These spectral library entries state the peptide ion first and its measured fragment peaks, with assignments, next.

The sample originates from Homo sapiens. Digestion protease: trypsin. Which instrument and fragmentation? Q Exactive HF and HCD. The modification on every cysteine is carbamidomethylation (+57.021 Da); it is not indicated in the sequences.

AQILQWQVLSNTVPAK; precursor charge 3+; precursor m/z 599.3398
ion 129.102: 36 "y1-H2O", ion 130.066: 18, ion 130.086: 5 "y1-NH3",
ion 136.075: 18, ion 147.113: 21 "y1", ion 159.092: 34 "Imm-W",
ion 159.113: 12, ion 169.097: 9, ion 171.149: 45,
ion 173.129: 14, ion 175.119: 19, ion 183.077: 14 "b2-NH3",
ion 183.113: 5, ion 183.149: 19, ion 185.164: 7,
ion 187.088: 5, ion 187.108: 17, ion 197.128: 7,
ion 199.144: 18, ion 200.103: 62 "b2", ion 201.123: 12 "y2-NH3",
ion 204.115: 5, ion 204.134: 17, ion 210.026: 7,
ion 211.144: 12, ion 211.534: 7, ion 218.150: 11 "y2",
ion 242.150: 14, ion 242.185: 7, ion 285.119: 9,
ion 290.114: 12, ion 298.117: 13, ion 313.187: 32 "b3",
ion 315.143: 15, ion 315.203: 100 "y3", ion 319.161: 17,
ion 355.233: 11 "internal-QIL", ion 367.234: 8, ion 400.686: 8,
ion 414.272: 9 "y4", ion 426.274: 14 "b4", ion 434.219: 28,
ion 443.204: 5 "internal-QWQ", ion 504.197: 20, ion 537.299: 5 "b5-NH3",
ion 549.247: 23, ion 554.330: 13 "b5", ion 618.330: 5,
ion 629.362: 11 "y6", ion 678.285: 53, ion 680.296: 8,
ion 716.395: 32 "y7", ion 740.410: 10 "b6", ion 777.354: 43,
ion 807.408: 13, ion 829.483: 26 "y8", ion 830.474: 10,
ion 873.471: 4, ion 890.444: 10, ion 928.543: 15 "y9",
ion 979.511: 4, ion 987.500: 17, ion 998.470: 10,
ion 1061.556: 5
Estimated confidence: 99%

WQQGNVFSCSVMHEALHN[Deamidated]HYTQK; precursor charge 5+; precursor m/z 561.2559
ion 207.113: 22, ion 211.211: 26, ion 215.139: 8,
ion 244.092: 8, ion 247.107: 26, ion 248.069: 26,
ion 265.118: 9, ion 269.107: 9, ion 283.106: 9,
ion 283.140: 35, ion 294.155: 9, ion 298.119: 8 "b2-NH3",
ion 300.130: 16 "internal-QGN", ion 303.177: 24, ion 315.145: 26 "b2",
ion 326.148: 8, ion 334.660: 9, ion 376.219: 23 "y3",
ion 434.218: 41, ion 450.212: 10, ion 480.214: 8,
ion 496.195: 22, ion 497.241: 37, ion 505.253: 44,
ion 521.253: 15 "y8++", ion 539.279: 17 "y4", ion 568.260: 9,
ion 576.294: 65, ion 580.220: 10, ion 584.252: 9,
ion 586.392: 9, ion 592.285: 17, ion 593.245: 8,
ion 595.262: 63, ion 597.241: 28 "b5-NH3", ion 609.241: 22,
ion 611.255: 35, ion 614.268: 52 "b5", ion 619.943: 10,
ion 634.261: 9, ion 643.312: 32, ion 648.293: 28 "y16+++",
ion 676.343: 57 "y5", ion 689.827: 24 "y11++", ion 691.319: 100,
ion 696.308: 27 "b6-NH3", ion 701.416: 32, ion 707.315: 43,
ion 713.337: 41 "b6", ion 742.377: 8, ion 750.342: 8,
ion 755.350: 21 "y12++", ion 790.391: 42, ion 791.372: 52 "y6",
ion 806.382: 16, ion 829.473: 16, ion 839.886: 8 "y14-NH3++",
ion 848.402: 34 "y14++", ion 877.392: 42, ion 893.386: 15,
ion 905.472: 22, ion 906.501: 30, ion 928.416: 24 "y7",
ion 972.429: 15
Estimated confidence: 95%